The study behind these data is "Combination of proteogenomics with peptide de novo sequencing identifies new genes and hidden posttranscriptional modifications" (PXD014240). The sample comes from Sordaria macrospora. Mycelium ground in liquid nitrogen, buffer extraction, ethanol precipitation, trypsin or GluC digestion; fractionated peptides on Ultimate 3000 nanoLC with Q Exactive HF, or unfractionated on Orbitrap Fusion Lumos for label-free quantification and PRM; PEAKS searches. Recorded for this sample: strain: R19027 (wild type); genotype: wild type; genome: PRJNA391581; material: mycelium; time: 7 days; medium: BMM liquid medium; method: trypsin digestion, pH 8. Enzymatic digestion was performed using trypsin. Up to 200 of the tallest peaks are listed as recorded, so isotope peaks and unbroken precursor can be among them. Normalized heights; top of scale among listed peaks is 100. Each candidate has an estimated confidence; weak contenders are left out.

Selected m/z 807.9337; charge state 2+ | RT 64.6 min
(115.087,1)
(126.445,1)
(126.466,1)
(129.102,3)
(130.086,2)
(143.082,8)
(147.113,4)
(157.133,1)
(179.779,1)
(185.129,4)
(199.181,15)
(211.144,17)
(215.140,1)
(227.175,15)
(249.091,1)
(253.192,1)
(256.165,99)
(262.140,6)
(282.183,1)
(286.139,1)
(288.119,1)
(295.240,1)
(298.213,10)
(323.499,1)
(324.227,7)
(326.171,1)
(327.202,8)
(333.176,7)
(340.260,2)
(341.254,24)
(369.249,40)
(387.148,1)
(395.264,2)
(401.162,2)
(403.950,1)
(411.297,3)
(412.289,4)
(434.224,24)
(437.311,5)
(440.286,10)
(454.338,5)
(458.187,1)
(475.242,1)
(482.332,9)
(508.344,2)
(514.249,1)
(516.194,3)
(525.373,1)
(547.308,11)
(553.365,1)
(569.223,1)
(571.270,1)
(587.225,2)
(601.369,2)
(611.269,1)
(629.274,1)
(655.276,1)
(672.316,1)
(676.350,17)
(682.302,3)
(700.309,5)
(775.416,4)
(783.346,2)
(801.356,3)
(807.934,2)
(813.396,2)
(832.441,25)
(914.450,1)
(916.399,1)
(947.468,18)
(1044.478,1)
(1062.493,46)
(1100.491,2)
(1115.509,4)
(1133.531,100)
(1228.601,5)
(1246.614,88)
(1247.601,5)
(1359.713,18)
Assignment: AALILADDGVEITADK, 99%
Mods: none
Elemental formula: C70H119N17O26
Precursor error: +1.0 ppm
Intensity explained: 83%
Cleavages seen: 14 of 15
Marked peaks:
115.087,a2
129.102,y1-18
130.086,y1-17
143.082,b2
147.113,y1
157.133,internal AL-28
185.129,internal AL
199.181,internal LI-28
215.140,internal IT
227.175,internal LI
256.165,b3
262.140,y2
286.139,internal GVE
288.119,internal TAD
298.213,internal ALI
333.176,y3
340.260,internal LIL
341.254,a4
369.249,b4
387.148,internal DDGV
411.297,internal ALIL
434.224,y4
454.338,a5
482.332,b5
525.373,a6
547.308,y5
553.365,b6
676.350,y6
775.416,y7
807.934,precursor^2
832.441,y8
947.468,y9
1044.478,y10-18
1062.493,y10
1133.531,y11
1228.601,y12-18
1246.614,y12